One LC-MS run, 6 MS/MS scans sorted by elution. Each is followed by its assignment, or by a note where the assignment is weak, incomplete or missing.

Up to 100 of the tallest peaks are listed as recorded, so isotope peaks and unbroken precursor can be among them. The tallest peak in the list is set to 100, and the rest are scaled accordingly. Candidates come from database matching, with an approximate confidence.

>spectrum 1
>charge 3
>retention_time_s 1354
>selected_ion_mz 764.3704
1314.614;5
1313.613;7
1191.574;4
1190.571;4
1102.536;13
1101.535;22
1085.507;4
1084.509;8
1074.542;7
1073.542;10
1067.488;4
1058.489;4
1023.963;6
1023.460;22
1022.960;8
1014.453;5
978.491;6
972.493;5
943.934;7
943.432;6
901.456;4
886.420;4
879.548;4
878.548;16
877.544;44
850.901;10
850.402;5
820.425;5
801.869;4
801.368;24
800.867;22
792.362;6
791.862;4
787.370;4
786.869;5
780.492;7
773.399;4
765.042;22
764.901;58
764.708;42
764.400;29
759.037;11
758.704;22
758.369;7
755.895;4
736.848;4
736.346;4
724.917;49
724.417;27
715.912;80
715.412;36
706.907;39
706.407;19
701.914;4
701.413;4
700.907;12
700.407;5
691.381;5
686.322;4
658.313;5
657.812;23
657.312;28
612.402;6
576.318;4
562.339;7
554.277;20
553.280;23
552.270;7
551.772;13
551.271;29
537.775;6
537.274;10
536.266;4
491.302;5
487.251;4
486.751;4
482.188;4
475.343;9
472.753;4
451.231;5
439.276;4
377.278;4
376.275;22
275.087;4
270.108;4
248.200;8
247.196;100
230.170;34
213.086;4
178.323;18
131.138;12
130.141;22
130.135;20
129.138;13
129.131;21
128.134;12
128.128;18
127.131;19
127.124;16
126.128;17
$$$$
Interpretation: (+229.16)-Q(+0.98)REEQAEPDGTEEADK(+229.16)
Probability: 90%
Next best: n/a
Error: -3.2 ppm
Cleavages seen: 10 of 15
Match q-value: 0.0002
Observed mass: 2290.089 Da
Assigned peaks: 126.128 reporter, 127.124 reporter, 127.131 reporter, 128.128 reporter, 128.134 reporter, 129.131 reporter, 129.138 reporter, 130.135 reporter, 130.141 reporter, 131.138 reporter, 230.170 tag ion, 270.108 internal PDG, 376.275 y1, 377.278 y1 isotope, 451.231 b5++, 486.751 b6++, 487.251 b6++ isotope, 491.302 y2, 551.271 b7++, 551.772 b7++ isotope, 552.270 b7++ 2nd isotope, 562.339 y3, 657.312 b9++, 657.812 b9++ isotope, 658.313 b9++ 2nd isotope, 691.381 y4, 736.346 b11++, 736.848 b11++ isotope, 758.369 prec-H2O+++, 773.399 b4, 791.862 b12-H2O++, 792.362 b12-H2O++ isotope, 800.867 b12++, 801.368 b12++ isotope, 801.869 b12++ 2nd isotope, 820.425 y5, 901.456 b5, 972.493 b6, 978.491 y7, 1073.542 a7, 1074.542 a7 isotope, 1084.509 b7-NH3, 1085.507 b7-NH3 isotope, 1101.535 b7, 1102.536 b7 isotope, 1190.571 y9, 1191.574 y9 isotope, 1313.613 b9, 1314.614 b9 isotope

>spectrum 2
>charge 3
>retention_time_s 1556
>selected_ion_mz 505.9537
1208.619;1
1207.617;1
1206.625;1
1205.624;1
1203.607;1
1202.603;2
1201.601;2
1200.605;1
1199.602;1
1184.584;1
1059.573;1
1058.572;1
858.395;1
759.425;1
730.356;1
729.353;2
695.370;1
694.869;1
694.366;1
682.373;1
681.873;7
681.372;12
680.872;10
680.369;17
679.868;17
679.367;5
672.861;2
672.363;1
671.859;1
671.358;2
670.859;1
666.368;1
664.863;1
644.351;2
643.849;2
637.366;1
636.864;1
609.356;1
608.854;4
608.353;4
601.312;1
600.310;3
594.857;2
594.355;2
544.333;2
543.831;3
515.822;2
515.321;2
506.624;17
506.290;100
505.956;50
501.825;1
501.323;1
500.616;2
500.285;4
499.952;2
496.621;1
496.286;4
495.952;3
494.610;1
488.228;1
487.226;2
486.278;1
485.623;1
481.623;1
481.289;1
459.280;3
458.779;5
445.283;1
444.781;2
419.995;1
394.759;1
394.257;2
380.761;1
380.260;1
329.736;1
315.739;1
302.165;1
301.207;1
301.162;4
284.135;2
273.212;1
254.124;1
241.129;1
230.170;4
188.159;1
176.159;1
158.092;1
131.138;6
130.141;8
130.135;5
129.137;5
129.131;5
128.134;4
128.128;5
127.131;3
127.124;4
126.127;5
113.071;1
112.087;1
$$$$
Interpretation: (+229.16)-AK(+229.16)EELGEGS(-18.01)R
Probability: 90%
Next best: n/a
Error: -4.3 ppm
Cleavages seen: 8 of 9
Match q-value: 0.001
Observed mass: 1514.839 Da
Assigned peaks: 112.087 Imm-R-NH3, 126.127 reporter, 127.124 reporter, 127.131 reporter, 128.128 reporter, 128.134 reporter, 129.131 reporter, 129.137 reporter, 130.135 reporter, 130.141 reporter, 131.138 reporter, 158.092 y1-NH3, 230.170 tag ion, 273.212 a1, 284.135 y3-NH3, 301.162 y3, 301.207 b1, 302.165 y3 isotope, 329.736 b2++, 394.257 b3++, 394.759 b3++ isotope, 458.779 b4++, 459.280 b4++ isotope, 487.226 y5, 488.228 y5 isotope, 499.952 prec-H2O+++, 500.285 prec-NH3+++, 500.616 prec-NH3+++ isotope, 505.956 prec+++, 515.321 b5++, 515.822 b5++ isotope, 543.831 b6++, 544.333 b6++ isotope, 600.310 y6, 601.312 y6 isotope, 608.353 b7++, 608.854 b7++ isotope, 609.356 b7++ 2nd isotope, 636.864 b8++, 637.366 b8++ isotope, 729.353 y7, 730.356 y7 isotope, 858.395 y8

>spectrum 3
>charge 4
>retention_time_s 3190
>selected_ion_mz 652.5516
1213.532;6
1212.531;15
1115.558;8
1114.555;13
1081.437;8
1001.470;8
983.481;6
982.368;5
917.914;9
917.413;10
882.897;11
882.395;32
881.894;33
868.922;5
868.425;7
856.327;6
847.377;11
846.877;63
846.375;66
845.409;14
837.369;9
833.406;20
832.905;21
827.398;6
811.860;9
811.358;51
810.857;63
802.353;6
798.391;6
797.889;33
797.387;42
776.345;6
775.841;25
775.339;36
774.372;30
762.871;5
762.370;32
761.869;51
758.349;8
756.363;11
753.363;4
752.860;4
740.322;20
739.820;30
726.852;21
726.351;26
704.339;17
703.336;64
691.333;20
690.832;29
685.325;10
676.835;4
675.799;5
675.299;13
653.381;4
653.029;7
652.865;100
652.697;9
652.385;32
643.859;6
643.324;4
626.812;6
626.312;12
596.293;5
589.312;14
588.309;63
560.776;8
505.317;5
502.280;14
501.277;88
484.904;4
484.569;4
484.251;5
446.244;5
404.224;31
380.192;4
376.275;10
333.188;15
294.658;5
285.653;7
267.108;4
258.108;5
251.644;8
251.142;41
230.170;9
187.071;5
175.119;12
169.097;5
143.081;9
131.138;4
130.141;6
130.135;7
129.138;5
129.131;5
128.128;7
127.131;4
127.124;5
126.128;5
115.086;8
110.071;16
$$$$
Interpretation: (+229.16)-SEQS(+79.97)N(+0.98)GSVLHEAAAAAADSPAGTR
Probability: 90%
Next best: n/a
Error: -1.5 ppm
Cleavages seen: 16 of 23
Observed mass: 2606.177 Da
Assigned peaks: 110.071 Imm-H, 115.086 internal AA-CO, 126.128 reporter, 127.124 reporter, 127.131 reporter, 128.128 reporter, 129.131 reporter, 129.138 reporter, 130.135 reporter, 130.141 reporter, 131.138 reporter, 143.081 internal AA, 169.097 internal PA, 175.119 y1, 187.071 internal AD, 230.170 tag ion, 251.142 y5++, 251.644 y5++ isotope, 258.108 internal EQ, 267.108 internal HE, 285.653 y6-H2O++, 294.658 y6++, 333.188 y3, 380.192 internal LHE, 404.224 y4, 446.244 b2, 484.251 y5-NH3, 501.277 y5, 502.280 y5 isotope, 588.309 y6, 589.312 y6 isotope, 626.312 b10-H3PO4++, 626.812 b10-H3PO4++ isotope, 643.324 b4-H3PO4, 675.299 b10++, 675.799 b10++ isotope, 685.325 y7-H2O, 690.832 b11-H3PO4++, 691.333 b11-H3PO4++ isotope, 703.336 y7, 704.339 y7 isotope, 726.351 b12-H3PO4++, 726.852 b12-H3PO4++ isotope, 739.820 b11++, 740.322 b11++ isotope, 756.363 y8-H2O, 758.349 b5-H3PO4, 761.869 b13-H3PO4++, 762.370 b13-H3PO4++ isotope, 762.871 b13-H3PO4++ 2nd isotope, 774.372 y8, 775.339 b12++, 775.841 b12++ isotope, 776.345 b12++ 2nd isotope, 797.387 b14-H3PO4++, 797.889 b14-H3PO4++ isotope, 798.391 b14-H3PO4++ 2nd isotope, 810.857 b13++, 811.358 b13++ isotope, 811.860 b13++ 2nd isotope, 827.398 y9-H2O, 832.905 b15-H3PO4++, 833.406 b15-H3PO4++ isotope, 837.369 b14-H2O++, 845.409 y9, 846.375 b14++, 846.877 b14++ isotope, 847.377 b14++ 2nd isotope, 856.327 b5, 868.425 b16-H3PO4++, 868.922 b16-H3PO4++ isotope, 881.894 b15++, 882.395 b15++ isotope, 882.897 b15++ 2nd isotope, 917.413 b16++, 917.914 b16++ isotope, 982.368 b7-H2O, 1001.470 b8-H3PO4, 1081.437 b8-H2O, 1114.555 b9-H3PO4, 1115.558 b9-H3PO4 isotope, 1212.531 b9, 1213.532 b9 isotope

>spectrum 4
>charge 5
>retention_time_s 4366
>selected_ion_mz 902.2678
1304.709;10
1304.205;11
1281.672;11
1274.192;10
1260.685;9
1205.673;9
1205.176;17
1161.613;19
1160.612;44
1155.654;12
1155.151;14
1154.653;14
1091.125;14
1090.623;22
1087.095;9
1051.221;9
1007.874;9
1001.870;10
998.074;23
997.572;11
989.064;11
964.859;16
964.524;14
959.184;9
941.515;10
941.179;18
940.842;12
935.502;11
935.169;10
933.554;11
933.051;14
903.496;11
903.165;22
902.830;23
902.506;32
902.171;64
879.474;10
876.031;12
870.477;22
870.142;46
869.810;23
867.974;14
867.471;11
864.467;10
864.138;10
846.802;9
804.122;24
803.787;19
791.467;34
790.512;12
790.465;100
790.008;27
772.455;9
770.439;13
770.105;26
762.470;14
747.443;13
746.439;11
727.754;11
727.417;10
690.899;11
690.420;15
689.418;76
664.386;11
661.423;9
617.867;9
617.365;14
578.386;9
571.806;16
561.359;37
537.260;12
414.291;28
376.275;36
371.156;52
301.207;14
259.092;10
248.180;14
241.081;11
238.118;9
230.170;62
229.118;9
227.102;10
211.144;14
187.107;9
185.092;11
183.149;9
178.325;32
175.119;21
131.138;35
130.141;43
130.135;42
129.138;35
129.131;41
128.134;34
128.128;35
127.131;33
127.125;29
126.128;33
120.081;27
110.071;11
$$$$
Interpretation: (+229.16)-ALFQTPSADVEEANVS(+79.97)ETGASVENGDK(+229.16)TFISQLK(+229.16)R selected as M+1
Probability: 80%
Next best: (+229.16)-ALFQTPSADVEEANVSET(+79.97)GASVENGDK(+229.16)TFISQLK(+229.16)R selected as M+1 10%; (+229.16)-ALFQTPSADVEEAN(+0.98)VS(+79.97)ETGASVENGDK(+229.16)TFISQLK(+229.16)R 10%
Observed mass: 4506.303 Da (M+1 peak)
Assigned peaks, assuming the first: 120.081 Imm-F, 126.128 reporter, 127.125 reporter, 127.131 reporter, 128.128 reporter, 128.134 reporter, 129.131 reporter, 129.138 reporter, 130.135 reporter, 130.141 reporter, 131.138 reporter, 175.119 y1, 185.092 internal PS, 187.107 internal SV, 229.118 internal VE, 230.170 tag ion, 241.081 internal EE-H2O, 259.092 internal EE, 301.207 b1, 371.156 internal PSAD, 414.291 b2, 561.359 b3, 661.423 a4, 689.418 b4, 690.420 b4 isotope, 727.417 y15+++, 727.754 y15+++ isotope, 762.470 a5, 770.105 y17+++, 770.439 y17+++ isotope, 772.455 b5-H2O, 790.008 y9++, 790.465 b5, 790.512 y9++ isotope, 791.467 b5 isotope, 803.787 y18+++, 804.122 y18+++ isotope, 846.802 y19+++, 876.031 y11++, 933.051 y12++, 933.554 y12++ isotope, 989.064 y13-NH3++, 997.572 y13++, 998.074 y13++ isotope, 1090.623 y15++, 1091.125 y15++ isotope, 1154.653 y17++, 1155.151 y17++ isotope, 1155.654 y17++ 2nd isotope, 1160.612 b9, 1161.613 b9 isotope, 1205.176 y18++, 1205.673 y18++ isotope, 1260.685 y19-H2O++, 1304.205 y20-H3PO4++, 1304.709 y20-H3PO4++ isotope

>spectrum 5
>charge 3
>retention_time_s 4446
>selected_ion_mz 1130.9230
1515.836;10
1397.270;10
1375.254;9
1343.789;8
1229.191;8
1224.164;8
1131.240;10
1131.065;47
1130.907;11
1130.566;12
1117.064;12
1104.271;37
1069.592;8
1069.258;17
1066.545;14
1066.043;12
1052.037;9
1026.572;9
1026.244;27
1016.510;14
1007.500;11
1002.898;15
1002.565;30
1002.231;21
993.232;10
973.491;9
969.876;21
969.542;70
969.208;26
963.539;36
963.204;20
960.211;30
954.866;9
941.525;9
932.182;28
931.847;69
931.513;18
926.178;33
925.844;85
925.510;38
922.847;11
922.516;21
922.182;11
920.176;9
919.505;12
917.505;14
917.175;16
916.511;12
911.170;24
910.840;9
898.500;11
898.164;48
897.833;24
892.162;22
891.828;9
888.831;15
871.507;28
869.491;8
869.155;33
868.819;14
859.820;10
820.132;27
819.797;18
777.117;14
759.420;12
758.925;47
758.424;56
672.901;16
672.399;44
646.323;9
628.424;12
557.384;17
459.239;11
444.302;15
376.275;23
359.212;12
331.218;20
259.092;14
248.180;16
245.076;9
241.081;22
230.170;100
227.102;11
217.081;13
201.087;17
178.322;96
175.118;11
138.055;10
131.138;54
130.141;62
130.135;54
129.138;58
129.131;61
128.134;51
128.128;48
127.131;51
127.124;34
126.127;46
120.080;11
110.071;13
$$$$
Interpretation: (+229.16)-TLLAAGDK(+229.16)DGDGK(+229.16)IGVEEFS(+79.97)TLVAES selected as M+1
Probability: 55%
Next best: (+229.16)-TLLAAGDK(+229.16)DGDGK(+229.16)IGVEEFST(+79.97)LVAES selected as M+1 35%
The doubt is over which residue is modified.
Observed mass: 3389.747 Da (M+1 peak)
Assigned peaks, assuming the first: 120.080 Imm-F, 126.127 reporter, 127.124 reporter, 127.131 reporter, 128.128 reporter, 128.134 reporter, 129.131 reporter, 129.138 reporter, 130.135 reporter, 130.141 reporter, 131.138 reporter, 217.081 y2-H2O, 230.170 tag ion, 331.218 b1, 444.302 b2, 557.384 b3, 628.424 b4, 672.399 b9++, 672.901 b9++ isotope, 758.424 b11++, 758.925 b11++ isotope, 759.420 b11++ 2nd isotope, 871.507 b7, 1229.191 b18++, 1343.789 b9, 1515.836 b11

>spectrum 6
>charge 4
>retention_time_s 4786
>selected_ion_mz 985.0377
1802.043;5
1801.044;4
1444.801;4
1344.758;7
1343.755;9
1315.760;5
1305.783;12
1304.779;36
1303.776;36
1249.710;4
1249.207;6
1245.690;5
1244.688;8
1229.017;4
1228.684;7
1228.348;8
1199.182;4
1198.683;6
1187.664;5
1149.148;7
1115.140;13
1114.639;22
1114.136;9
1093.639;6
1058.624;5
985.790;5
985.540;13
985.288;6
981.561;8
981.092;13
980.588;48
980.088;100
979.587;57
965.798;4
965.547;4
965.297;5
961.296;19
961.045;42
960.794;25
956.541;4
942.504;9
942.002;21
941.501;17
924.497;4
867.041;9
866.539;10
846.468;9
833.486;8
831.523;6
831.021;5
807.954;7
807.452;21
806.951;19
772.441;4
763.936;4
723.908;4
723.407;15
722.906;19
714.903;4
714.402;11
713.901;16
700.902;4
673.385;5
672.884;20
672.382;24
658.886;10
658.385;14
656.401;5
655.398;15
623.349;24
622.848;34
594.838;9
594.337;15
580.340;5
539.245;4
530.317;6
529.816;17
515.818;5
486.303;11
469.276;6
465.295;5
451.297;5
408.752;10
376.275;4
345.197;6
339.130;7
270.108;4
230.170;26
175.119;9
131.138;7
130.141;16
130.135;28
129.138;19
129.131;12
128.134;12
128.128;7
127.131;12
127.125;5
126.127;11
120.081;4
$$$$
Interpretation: (+229.16)-N(+0.98)K(+229.16)NLEEGVT(+79.97)VSPGDPEAK(+229.16)PLIFTFVPTLR
Probability: 80%
Next best: (+229.16)-NK(+229.16)N(+0.98)LEEGVT(+79.97)VSPGDPEAK(+229.16)PLIFTFVPTLR 5%
Observed mass: 3936.122 Da
Assigned peaks, assuming the first: 120.081 Imm-F, 126.127 reporter, 127.125 reporter, 127.131 reporter, 128.128 reporter, 128.134 reporter, 129.131 reporter, 129.138 reporter, 130.135 reporter, 130.141 reporter, 131.138 reporter, 175.119 y1, 230.170 tag ion, 270.108 internal PGD, 345.197 b1, 408.752 b3++, 465.295 b4++, 469.276 y4-NH3, 486.303 y4, 529.816 b5++, 530.317 b5++ isotope, 594.337 b6++, 594.838 b6++ isotope, 622.848 b7++, 623.349 b7++ isotope, 655.398 internal PEAK(+229.16), 656.401 internal PEAK(+229.16) isotope, 672.382 b8++, 672.884 b8++ isotope, 673.385 b8++ 2nd isotope, 713.901 b9-H3PO4++, 714.402 b9-H3PO4++ isotope, 714.903 b9-H3PO4++ 2nd isotope, 806.951 b11-H3PO4++, 807.452 b11-H3PO4++ isotope, 807.954 b11-H3PO4++ 2nd isotope, 831.021 y12++, 831.523 y12++ isotope, 833.486 y7, 866.539 y13++, 867.041 y13++ isotope, 941.501 b14-H3PO4++, 942.002 b14-H3PO4++ isotope, 942.504 b14-H3PO4++ 2nd isotope, 979.587 y15++, 980.088 y15++ isotope, 980.588 y15++ 2nd isotope, 981.092 y15++ 3rd isotope, 1058.624 b5, 1093.639 y9, 1114.136 y18++, 1114.639 y18++ isotope, 1115.140 y18++ 2nd isotope, 1149.148 y19-NH3++, 1187.664 b6, 1198.683 y20-NH3++, 1199.182 y20-NH3++ isotope, 1244.688 b7, 1245.690 b7 isotope, 1303.776 y11, 1304.779 y11 isotope, 1305.783 y11 2nd isotope, 1315.760 a8, 1343.755 b8, 1344.758 b8 isotope

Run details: The analysed material came from Mus musculus. Sample conditions: strain: C57BL/6J; material: quadriceps muscle; extract: TiO2 phosphopeptide enrichment (acetyl-lysine flow-through); sex: female; mixed groups: young, aged, aged + Corylin, pooled reference. Digest: trypsin. Spectra were acquired on Orbitrap Fusion Lumos.